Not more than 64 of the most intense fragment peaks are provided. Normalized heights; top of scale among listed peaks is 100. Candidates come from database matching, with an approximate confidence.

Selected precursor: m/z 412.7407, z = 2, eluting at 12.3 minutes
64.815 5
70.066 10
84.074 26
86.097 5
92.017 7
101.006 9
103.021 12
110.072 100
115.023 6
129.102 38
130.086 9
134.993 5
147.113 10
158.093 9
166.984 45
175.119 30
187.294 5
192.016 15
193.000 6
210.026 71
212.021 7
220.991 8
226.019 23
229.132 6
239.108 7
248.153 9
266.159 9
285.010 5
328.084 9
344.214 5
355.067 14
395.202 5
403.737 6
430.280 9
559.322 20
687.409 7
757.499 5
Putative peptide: HKEIAAR (95%)
Modifications: none | Calculated monoisotopic mass: 823.4664 Da | Precursor mass error: +0.5 ppm | Intensity explained: 38% | Observed mass: 823.467 Da | Order taken from the database: I4-A6
Peak identities: 86.097: imm L/I; 110.072: imm H; 158.093: y(1)-NH3; 175.119: y(1); 229.132: y(2)-NH3; 248.153: b(2)-H2O; 266.159: b(2); 344.214: y(6) 2+; 395.202: b(3); 403.737: parent-H2O 2+; 430.280: y(4); 559.322: y(5); 687.409: y(6)

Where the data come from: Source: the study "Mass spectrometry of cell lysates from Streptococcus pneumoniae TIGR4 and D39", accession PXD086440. Organisms in this study: Streptococcus pneumoniae TIGR4 and Streptococcus pneumoniae D39. Filtered lysates separated on Superdex 75 SEC; fractions 4-5 concentrated (10 kDa cutoff), run on 12% SDS-PAGE, Coomassie-stained bands excised and trypsin-digested; LC-MS/MS on Q Exactive HF. Conditions of this sample: strain: TIGR4; genotype: wild type; material: cell lysate; extract: size-exclusion fractions 4-5, >10 kDa, SDS-PAGE band. Cleavage enzyme: trypsin. The instrument used was Q Exactive HF.